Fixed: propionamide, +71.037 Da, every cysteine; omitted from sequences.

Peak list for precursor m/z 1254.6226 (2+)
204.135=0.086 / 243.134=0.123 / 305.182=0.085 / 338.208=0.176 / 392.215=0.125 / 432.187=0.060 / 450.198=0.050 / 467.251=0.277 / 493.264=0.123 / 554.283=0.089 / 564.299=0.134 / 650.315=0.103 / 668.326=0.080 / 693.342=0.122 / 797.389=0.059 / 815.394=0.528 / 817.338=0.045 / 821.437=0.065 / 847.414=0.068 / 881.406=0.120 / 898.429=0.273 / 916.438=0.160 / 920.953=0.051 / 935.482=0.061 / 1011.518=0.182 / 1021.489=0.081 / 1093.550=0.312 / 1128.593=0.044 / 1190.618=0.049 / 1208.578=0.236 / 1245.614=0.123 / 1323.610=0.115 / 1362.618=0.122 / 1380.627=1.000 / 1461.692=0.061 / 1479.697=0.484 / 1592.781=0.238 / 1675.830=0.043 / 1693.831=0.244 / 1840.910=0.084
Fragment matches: 204.135 [y2+]; 243.134 [internal-LE]; 305.182 [y3+]; 338.208 [b3+]; 392.215 [y4+]; 450.198 [internal-SNFT]; 467.251 [b4+]; 493.264 [y5+]; 554.283 [b5+]; 564.299 [y6+]; 650.315 [b6-H2O+]; 668.326 [b6+]; 693.342 [y7+]; 797.389 [b7-H2O+]; 815.394 [b7+]; 821.437 [y8+]; 847.414 [y17++]; 898.429 [b8-H2O+]; 916.438 [b8+]; 920.953 [y18++]; 935.482 [y9+]; 1011.518 [b9-H2O+]; 1021.489 [y20++]; 1093.550 [y11+]; 1128.593 [b10+]; 1208.578 [y12+]; 1245.614 [p-H2O++]; 1323.610 [y13+]; 1362.618 [y14-H2O+]; 1380.627 [y14+]; 1461.692 [y15-H2O+]; 1479.697 [y15+]; 1592.781 [y16+]; 1675.830 [y17-H2O+]; 1693.831 [y17+]; 1840.910 [y18+]
Peptide call: [Glu->pyro-Glu]-ELLESNFTLVGDDGTNKEATSTGK, 40%; or something unlisted, 60%
Neutral mass: 2507.231 Da

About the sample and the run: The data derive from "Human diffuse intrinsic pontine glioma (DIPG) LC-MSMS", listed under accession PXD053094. Organism(s): Homo sapiens. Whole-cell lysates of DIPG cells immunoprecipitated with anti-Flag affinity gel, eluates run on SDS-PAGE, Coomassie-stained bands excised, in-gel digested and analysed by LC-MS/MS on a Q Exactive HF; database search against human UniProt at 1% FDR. Sample conditions: material: anti-Flag immunoprecipitate from whole-cell lysate; extract: Flag affinity pull-down, SDS-PAGE gel bands. The peptides come from proteins digested with trypsin. The mass spectrometer used was Q Exactive HF, with HCD as the fragmentation method.